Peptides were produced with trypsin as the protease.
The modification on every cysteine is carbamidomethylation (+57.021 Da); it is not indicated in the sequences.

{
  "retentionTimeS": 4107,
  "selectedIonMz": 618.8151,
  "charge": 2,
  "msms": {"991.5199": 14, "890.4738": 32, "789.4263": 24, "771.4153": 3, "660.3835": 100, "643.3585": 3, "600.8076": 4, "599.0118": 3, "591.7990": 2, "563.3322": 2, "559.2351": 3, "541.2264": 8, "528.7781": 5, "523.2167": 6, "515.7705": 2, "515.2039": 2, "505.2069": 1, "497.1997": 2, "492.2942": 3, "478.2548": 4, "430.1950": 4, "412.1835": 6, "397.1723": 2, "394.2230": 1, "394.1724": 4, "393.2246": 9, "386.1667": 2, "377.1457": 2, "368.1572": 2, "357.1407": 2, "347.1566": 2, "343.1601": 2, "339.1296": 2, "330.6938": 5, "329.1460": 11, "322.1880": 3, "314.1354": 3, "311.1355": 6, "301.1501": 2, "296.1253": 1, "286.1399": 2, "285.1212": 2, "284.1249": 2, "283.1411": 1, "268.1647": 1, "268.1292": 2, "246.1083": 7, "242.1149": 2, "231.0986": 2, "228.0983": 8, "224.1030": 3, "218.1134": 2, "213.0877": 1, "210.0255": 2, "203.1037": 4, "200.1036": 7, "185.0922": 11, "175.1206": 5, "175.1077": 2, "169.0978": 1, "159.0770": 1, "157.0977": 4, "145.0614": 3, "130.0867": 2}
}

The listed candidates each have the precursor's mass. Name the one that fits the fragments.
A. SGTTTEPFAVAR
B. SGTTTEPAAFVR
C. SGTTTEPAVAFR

C - SGTTTEPAVAFR. Tally of matched b and y ions: 10 for A, 11 for B and 13 for C.

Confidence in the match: very strong, 99%
Assigned peaks: y1 = 175.1206, y2 = 322.1880, y3 = 393.2246, y4 = 492.2942, y5 = 563.3322, y6 = 660.3835, y6^2 = 330.6938, y7 = 789.4263, y8 = 890.4738, y9 = 991.5199, b2 = 145.0614, b3 = 246.1083, b4 = 347.1566, y6-17 = 643.3585, y7-18 = 771.4153, b3-18 = 228.0983, b4-18 = 329.1460, b5-18 = 430.1950, b6-18 = 559.2351, a3 = 218.1134, internal-GT = 159.0770, internal-PA = 169.0978, internal-TT-28 = 175.1077, internal-TT-18 = 185.0922, internal-TT = 203.1037, internal-TE-18 = 213.0877, internal-TE = 231.0986, internal-PAV = 268.1647